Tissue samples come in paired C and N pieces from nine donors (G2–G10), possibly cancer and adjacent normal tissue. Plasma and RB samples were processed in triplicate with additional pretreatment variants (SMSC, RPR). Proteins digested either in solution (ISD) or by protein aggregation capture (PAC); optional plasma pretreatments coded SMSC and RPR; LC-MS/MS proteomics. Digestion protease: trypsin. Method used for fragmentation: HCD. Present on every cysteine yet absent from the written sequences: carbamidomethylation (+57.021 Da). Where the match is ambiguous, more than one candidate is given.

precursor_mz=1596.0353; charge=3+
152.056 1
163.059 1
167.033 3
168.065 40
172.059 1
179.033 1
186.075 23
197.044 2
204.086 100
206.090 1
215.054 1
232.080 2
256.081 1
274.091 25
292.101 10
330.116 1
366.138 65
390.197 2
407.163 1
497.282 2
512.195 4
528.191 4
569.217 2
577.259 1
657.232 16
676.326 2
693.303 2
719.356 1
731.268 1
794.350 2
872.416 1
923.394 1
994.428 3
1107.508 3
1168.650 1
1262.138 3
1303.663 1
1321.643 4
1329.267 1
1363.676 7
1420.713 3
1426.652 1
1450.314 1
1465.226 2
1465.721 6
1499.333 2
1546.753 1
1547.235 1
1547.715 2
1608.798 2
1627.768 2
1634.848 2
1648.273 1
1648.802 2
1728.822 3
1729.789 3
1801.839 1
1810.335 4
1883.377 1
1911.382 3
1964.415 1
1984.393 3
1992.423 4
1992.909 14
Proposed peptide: ADDKFVN[Glycan:HexNAc5Hex5Fuc1NeuAc1]VTIVTILAETTSDNEK (strong)
Mods: an N-glycan of composition HexNAc5Hex5Fuc1NeuAc1 on N7
Mass error: -1.1 ppm
Intensity explained: 81%
Neutral mass: 4785.084 Da
Assigned peaks: y3 +NEK = 390.197; y6 +TSD = 693.303; y7 +T = 794.350; y8 +E = 923.394; y9 +A = 994.428; y10 +L = 1107.508; y12 +TI = 1321.643; y13 +V = 1420.713; y15 +TI = 1634.848; b5 = 577.259; b6 +V = 676.326; b8-NH3 = 872.416; ox HexNAc-2H2O = 168.065; ox HexNAc-H2O = 186.075; ox HexNAc = 204.086; ox NeuAc-H2O = 274.091; ox NeuAc = 292.101; ox HexHexNAc = 366.138; ox HexHexNAcFuc = 512.195; ox Hex2HexNAc = 528.191; ox HexHexNAcNeuAc = 657.232; Y0 2+ = 1262.138; Y1 2+ = 1363.676; Y2 2+ = 1465.226; Y2 2+ isotope = 1465.721